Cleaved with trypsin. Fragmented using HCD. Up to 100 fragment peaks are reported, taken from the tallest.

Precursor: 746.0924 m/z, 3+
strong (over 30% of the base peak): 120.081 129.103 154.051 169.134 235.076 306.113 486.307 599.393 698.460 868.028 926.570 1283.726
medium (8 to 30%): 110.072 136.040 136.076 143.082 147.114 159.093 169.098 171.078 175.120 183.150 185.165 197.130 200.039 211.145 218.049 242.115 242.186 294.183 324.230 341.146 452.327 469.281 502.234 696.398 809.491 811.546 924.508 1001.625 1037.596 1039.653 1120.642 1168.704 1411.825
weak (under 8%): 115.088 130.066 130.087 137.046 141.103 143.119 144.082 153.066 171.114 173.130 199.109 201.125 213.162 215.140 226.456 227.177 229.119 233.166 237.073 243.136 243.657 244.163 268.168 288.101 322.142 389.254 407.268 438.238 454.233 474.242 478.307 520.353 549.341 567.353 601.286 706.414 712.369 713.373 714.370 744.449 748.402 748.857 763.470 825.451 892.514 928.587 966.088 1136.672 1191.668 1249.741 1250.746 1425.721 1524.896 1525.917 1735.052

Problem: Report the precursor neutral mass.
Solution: With 1.00728 as the proton mass, (m/z − 1.00728) × 3 = 2235.255 Da.

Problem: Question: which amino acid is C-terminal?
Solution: R = arginine.

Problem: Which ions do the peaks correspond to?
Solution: 175.12 (y1) | 243.66 (y4++) | 324.23 (internal PLL) | 389.25 (y3) | 452.33 (internal PLLK) | 469.28 (y4-NH3) | 474.24 (a5) | 486.31 (y4) | 502.23 (b5) | 567.35 (internal PLLKD) | 599.39 (y5) | 696.40 (internal PLLKDE) | 698.46 (y6) | 706.41 (y12++) | 712.37 (b7) | 713.37 (b13++) | 811.55 (y7) | 825.45 (b8) | 868.03 (y15++) | 924.51 (b17++) | 926.57 (y8) | 1039.65 (y9) | 1168.70 (y10) | 1283.73 (y11) | 1411.83 (y12) | 1425.72 (b13) | 1524.90 (y13) | 1735.05 (y15)

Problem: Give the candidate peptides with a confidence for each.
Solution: MATPTPLLKDELDIVIPTIR
ID confidence: firm, 99%

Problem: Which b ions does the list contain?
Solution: b5, b7, b8, b13 and b17.

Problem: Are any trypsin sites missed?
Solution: Uncut after K9; total 1.

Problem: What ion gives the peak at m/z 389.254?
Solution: m/z 389.254 is due to y3, that is, the last 3 residues (TIR), charge 1+.